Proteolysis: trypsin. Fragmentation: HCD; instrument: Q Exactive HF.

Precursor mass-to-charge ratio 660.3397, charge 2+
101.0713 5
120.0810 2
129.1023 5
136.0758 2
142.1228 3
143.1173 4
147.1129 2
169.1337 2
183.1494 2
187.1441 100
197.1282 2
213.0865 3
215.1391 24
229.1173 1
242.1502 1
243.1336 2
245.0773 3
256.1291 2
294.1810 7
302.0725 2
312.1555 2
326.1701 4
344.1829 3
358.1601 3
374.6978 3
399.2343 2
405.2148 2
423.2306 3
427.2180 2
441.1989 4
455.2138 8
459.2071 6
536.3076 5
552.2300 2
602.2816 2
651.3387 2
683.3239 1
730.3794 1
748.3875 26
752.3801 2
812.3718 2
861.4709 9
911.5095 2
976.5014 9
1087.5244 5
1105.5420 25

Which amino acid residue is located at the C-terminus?
Lysine, written K.

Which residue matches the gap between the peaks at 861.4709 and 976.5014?
Spacing 115.0305 -> aspartate (D), residue mass 115.0269.

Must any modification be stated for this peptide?
No modifications to list.

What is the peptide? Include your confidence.
TIEDLPDLEFK
How sure: 99%

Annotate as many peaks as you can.
m/z 147.1129: y1
m/z 294.1810: y2
m/z 536.3076: y4
m/z 651.3387: y5
m/z 326.1701: y5++
m/z 748.3875: y6
m/z 374.6978: y6++
m/z 861.4709: y7
m/z 976.5014: y8
m/z 1105.5420: y9
m/z 215.1391: b2
m/z 344.1829: b3
m/z 459.2071: b4
m/z 129.1023: y1-H2O
m/z 405.2148: y3-H2O
m/z 730.3794: y6-H2O
m/z 1087.5244: y9-H2O
m/z 197.1282: b2-H2O
m/z 441.1989: b4-H2O
m/z 187.1441: a2
m/z 213.0865: internal PD
m/z 229.1173: internal DL
m/z 243.1336: internal IE
m/z 245.0773: internal ED
m/z 358.1601: internal IED
m/z 455.2138: internal EDLP
m/z 602.2816: internal PDLEF
m/z 120.0810: immonium F